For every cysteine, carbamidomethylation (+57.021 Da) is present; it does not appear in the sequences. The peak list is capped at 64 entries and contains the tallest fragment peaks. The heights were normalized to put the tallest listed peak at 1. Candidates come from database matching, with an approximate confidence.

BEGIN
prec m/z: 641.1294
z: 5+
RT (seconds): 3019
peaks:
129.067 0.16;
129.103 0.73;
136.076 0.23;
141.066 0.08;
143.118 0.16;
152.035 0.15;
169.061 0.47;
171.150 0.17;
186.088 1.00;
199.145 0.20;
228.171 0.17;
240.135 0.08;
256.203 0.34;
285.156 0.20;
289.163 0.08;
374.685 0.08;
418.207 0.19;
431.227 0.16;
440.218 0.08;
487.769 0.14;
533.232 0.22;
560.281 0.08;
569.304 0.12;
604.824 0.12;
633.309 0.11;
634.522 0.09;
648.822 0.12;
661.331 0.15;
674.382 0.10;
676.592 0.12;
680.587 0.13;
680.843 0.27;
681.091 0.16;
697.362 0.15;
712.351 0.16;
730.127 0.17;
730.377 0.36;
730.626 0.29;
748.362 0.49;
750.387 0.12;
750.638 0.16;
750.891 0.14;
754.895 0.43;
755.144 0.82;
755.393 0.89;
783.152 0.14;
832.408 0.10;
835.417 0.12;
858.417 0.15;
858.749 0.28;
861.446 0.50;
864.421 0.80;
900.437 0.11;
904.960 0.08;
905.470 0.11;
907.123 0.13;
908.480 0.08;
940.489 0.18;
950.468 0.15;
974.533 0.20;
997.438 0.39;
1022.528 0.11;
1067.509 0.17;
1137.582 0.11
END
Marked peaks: 289.16: y(3), 418.21: y(4), 533.23: y(5), 661.33: y(6), 748.36: y(7), 374.69: y(7)++, 861.45: y(8), 431.23: y(8)++, 974.53: y(9), 487.77: y(9)++, 1137.58: y(10), 569.30: y(10)++, 604.82: y(11)++, 697.36: y(13)++, 835.42: y(15)++, 950.47: y(17)++, 1067.51: y(19)++, 864.42: y(24)+++, 907.12: y(25)+++, 186.09: b(2), 285.16: b(3), 904.96: b(17)++, 169.06: b(2)-NH3, 171.15: internal-VV-CO, 199.15: internal-VV, 228.17: internal-VK, 136.08: immonium Y, 905.47: b(17)++ isotope
Suggested sequence: GQVVVKPGTTTPHTEFEGQAYILSKDEGGR [0.99]
Elemental formula: C140H221N39O47; Calculated mass: 3200.6102 Da; Share of listed intensity explained: 45%; Cleavages seen: 17 of 29; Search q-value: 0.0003; Residues the ladder does not order: G1-Q2, P7-T11, P12-H13, T14-E15, F16-E17, G18-Q19, G28-R30

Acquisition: The proteins underwent trypsin digestion. Fragmentation: HCD; instrument: Q Exactive.